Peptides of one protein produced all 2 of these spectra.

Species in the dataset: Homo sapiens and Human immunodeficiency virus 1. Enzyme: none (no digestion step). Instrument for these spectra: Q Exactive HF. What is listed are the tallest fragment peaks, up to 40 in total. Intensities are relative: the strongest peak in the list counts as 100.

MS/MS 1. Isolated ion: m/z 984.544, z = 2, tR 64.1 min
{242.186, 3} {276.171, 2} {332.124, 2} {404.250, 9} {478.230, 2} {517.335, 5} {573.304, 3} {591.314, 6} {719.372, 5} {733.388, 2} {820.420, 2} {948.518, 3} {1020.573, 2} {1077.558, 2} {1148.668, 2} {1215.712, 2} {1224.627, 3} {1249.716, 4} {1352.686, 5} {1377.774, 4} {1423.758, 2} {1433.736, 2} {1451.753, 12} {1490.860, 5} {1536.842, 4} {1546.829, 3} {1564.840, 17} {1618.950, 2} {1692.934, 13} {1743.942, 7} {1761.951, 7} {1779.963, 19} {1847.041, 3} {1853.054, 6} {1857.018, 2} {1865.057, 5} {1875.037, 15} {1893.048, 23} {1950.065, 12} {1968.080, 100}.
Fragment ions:
- prec, 1968.080
- b16, 1893.048
- b15, 1779.963
- b13, 1564.840
- b16-H2O, 1875.037
- b14, 1692.934
- b12, 1451.753
- y4, 404.250
- b15-H2O, 1761.951
- b5, 591.314
- y16, 1853.054
- a16, 1865.057
- b6, 719.372
- y5, 517.335
- b11, 1352.686
- y13, 1490.860
- a13, 1536.842
- y11, 1249.716
- y12, 1377.774
- internal KL, 242.186
- b13-H2O, 1546.829
- b5-H2O, 573.304
- b8, 948.518
- b10, 1224.627
- b7, 820.420
- a12, 1423.758
- y14, 1618.950
- b4, 478.230
- b12-H2O, 1433.736
- b3-H2O, 332.124
- internal FK, 276.171
- b9, 1077.558
- y10, 1148.668
- y9, 1020.573
Likeliest peptide: DSFKLQTKEFQVLKSLG
Certainty: 99%

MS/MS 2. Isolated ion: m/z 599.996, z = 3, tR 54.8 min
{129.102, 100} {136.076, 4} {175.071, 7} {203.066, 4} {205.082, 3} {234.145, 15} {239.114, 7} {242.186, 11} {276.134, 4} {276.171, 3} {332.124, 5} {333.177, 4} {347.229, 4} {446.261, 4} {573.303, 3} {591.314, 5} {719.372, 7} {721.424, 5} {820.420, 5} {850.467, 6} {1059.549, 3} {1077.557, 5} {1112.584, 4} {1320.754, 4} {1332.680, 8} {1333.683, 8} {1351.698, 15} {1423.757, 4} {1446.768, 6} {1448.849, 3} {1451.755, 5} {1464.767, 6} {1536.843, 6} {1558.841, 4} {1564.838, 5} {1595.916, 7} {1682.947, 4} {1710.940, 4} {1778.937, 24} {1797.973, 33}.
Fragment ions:
- prec, 1797.973
- y2, 234.145
- y13, 1595.916
- b6, 719.372
- a2, 175.071
- y7, 850.467
- a13, 1536.843
- b5, 591.314
- b12, 1451.755
- b7, 820.420
- b13, 1564.838
- b9, 1077.557
- b3-H2O, 332.124
- y6, 721.424
- a12, 1423.757
- y11, 1320.754
- b2, 203.066
- y3, 347.229
- y14, 1682.947
- b5-H2O, 573.303
- y12, 1448.849
- b9-H2O, 1059.549
Likeliest peptide: DSFKLQTKEFQVLKS
Certainty: 99%

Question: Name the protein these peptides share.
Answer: Beta-galactoside alpha-2,6-sialyltransferase 1 (ST6GAL1, P15907, Homo sapiens).

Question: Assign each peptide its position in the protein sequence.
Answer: DSFKLQTKEFQVLKS (36-50), DSFKLQTKEFQVLKSLG (36-52).

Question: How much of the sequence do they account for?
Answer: 4% of the sequence (17 out of 406 residues).